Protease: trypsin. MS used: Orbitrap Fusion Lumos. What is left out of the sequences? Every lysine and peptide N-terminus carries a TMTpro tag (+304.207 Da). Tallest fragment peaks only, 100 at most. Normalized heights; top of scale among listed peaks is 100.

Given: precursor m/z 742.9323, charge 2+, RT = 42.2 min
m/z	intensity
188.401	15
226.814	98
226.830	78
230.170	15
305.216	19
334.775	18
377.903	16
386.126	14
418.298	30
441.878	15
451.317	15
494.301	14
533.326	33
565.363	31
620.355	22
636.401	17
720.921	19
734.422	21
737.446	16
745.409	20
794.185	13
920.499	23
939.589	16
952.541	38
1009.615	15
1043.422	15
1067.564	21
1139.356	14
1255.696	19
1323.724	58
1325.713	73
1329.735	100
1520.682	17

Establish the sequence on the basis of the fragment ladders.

In neutral form, the 2+ precursor at m/z 742.9323 has a mass of 1483.850 Da.

y series, C-terminal residue first, counted from water plus a proton (19.018):
y1 451.317: +432.299 = K(+304.21)
y? 565.363: +114.046 = maybe N, or G + G
y? 636.401: +71.038 = A
y? 737.446: +101.045 = T
y? 952.541: +215.095 = possibly N + T, or Q + S (order not shown)
y? 1067.564: +115.023 = D
Intact peptide (MH+) less the final y ion: 417.29 = L/I with the terminal +304.21

b-ion ladder, read starting at the N-terminus, from a single proton (1.007):
b1 418.298: +417.291 = L/I with the terminal +304.21
b2 533.326: +115.028 = D
b3 620.355: +87.029 = S
b? 920.499: +300.144 = a gap, not read here
Last b -> MH+ - H2O (whole peptide): 546.35 = possibly K(+304.21) + N (order not shown)

From b 620.355, y 737.446 and the neutral mass: 128.06 = Q

Together the steps give LDSQTA[114.046]K, with each open stretch written as its mass. L stands for leucine or isoleucine, which have the same mass.

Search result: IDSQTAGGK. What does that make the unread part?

The gap of 114.046 is GG, calculated 114.043.
Peptide mass: 1483.849 Da (calculated).

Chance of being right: 99%
Explained peaks:
* 952.541 = y7
* 533.326 = b2
* 565.363 = y3
* 418.298 = b1
* 920.499 = b6
* 620.355 = b3
* 1067.564 = y8
* 734.422 = parent-NH3++
* 305.216 = intact tag
* 636.401 = y4
* 737.446 = y5
* 451.317 = y1